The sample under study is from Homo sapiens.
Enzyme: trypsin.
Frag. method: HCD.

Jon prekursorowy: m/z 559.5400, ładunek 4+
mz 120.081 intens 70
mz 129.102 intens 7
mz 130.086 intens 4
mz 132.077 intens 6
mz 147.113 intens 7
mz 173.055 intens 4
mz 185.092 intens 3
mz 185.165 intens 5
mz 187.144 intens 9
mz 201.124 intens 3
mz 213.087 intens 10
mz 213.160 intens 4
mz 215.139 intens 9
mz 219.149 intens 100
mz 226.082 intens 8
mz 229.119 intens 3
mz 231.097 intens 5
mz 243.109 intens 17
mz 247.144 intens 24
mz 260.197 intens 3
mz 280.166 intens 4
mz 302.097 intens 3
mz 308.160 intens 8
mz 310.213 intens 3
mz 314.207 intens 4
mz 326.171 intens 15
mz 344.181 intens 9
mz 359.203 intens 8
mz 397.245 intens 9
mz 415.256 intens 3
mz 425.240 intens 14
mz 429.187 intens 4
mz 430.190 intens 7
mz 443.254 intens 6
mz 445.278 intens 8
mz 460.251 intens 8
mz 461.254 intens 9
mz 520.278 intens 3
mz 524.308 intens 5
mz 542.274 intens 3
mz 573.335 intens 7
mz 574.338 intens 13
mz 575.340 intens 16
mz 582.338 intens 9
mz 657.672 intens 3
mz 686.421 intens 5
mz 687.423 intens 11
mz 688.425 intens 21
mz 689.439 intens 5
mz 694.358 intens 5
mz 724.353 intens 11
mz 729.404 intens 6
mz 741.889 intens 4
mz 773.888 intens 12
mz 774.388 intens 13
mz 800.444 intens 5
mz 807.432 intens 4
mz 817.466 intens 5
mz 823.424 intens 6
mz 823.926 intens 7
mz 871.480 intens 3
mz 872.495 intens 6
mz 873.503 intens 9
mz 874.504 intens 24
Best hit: FVETLVVADDKM(ox)AAFHGAGLK [highly likely, 90%]
Modifications: oxidation on M12 | Elemental formula: C101H159N25O30S | Theoretical neutral mass: 2234.1405 Da | Bonds covered: 11 of 20 | Protein: A disintegrin and metalloproteinase with thrombospondin motifs 4 (ADAMTS4, O75173) | Protein's organism: Homo sapiens | Observed mass: 2234.131 Da | Order taken from the database: F1-V2, E3-L5, A8-M12, G17-G19
Ions assigned:
mz 120.081 intens 70 "imm F"
mz 129.102 intens 7 "y1-H2O"
mz 130.086 intens 4 "y1-NH3"
mz 132.077 intens 6 "?"
mz 147.113 intens 7 "y1"
mz 173.055 intens 4 "?"
mz 185.092 intens 3 "?"
mz 185.165 intens 5 "LV-CO internal"
mz 187.144 intens 9 "TL-CO internal"
mz 201.124 intens 3 "VE-CO internal"
mz 213.087 intens 10 "ET-H2O internal"
mz 213.160 intens 4 "LV internal"
mz 215.139 intens 9 "TL internal"
mz 219.149 intens 100 "a2"
mz 226.082 intens 8 "?"
mz 229.119 intens 3 "VE internal"
mz 231.097 intens 5 "ET internal"
mz 243.109 intens 17 "?"
mz 247.144 intens 24 "b2"
mz 260.197 intens 3 "y2"
mz 280.166 intens 4 "?"
mz 302.097 intens 3 "ADD internal"
mz 308.160 intens 8 "?"
mz 310.213 intens 3 "?"
mz 314.207 intens 4 "TLV internal"
mz 326.171 intens 15 "ETL-H2O internal"
mz 344.181 intens 9 "ETL internal"
mz 359.203 intens 8 "?"
mz 397.245 intens 9 "?"
mz 415.256 intens 3 "?"
mz 425.240 intens 14 "?"
mz 429.187 intens 4 "?"
mz 430.190 intens 7 "?"
mz 443.254 intens 6 "VETL internal"
mz 445.278 intens 8 "y5"
mz 460.251 intens 8 "?"
mz 461.254 intens 9 "?"
mz 520.278 intens 3 "?"
mz 524.308 intens 5 "?"
mz 542.274 intens 3 "?"
mz 573.335 intens 7 "?"
mz 574.338 intens 13 "?"
mz 575.340 intens 16 "?"
mz 582.338 intens 9 "y6"
mz 657.672 intens 3 "?"
mz 686.421 intens 5 "?"
mz 687.423 intens 11 "?"
mz 688.425 intens 21 "?"
mz 689.439 intens 5 "?"
mz 694.358 intens 5 "?"
mz 724.353 intens 11 "y14 2+"
mz 729.404 intens 6 "y7"
mz 741.889 intens 4 "y15-CH4SO 2+"
mz 773.888 intens 12 "y15 2+"
mz 774.388 intens 13 "y15 2+ isotope"
mz 800.444 intens 5 "y8"
mz 807.432 intens 4 "?"
mz 817.466 intens 5 "?"
mz 823.424 intens 6 "y16 2+"
mz 823.926 intens 7 "y16 2+ isotope"
mz 871.480 intens 3 "y9"
mz 872.495 intens 6 "?"
mz 873.503 intens 9 "?"
mz 874.504 intens 24 "?"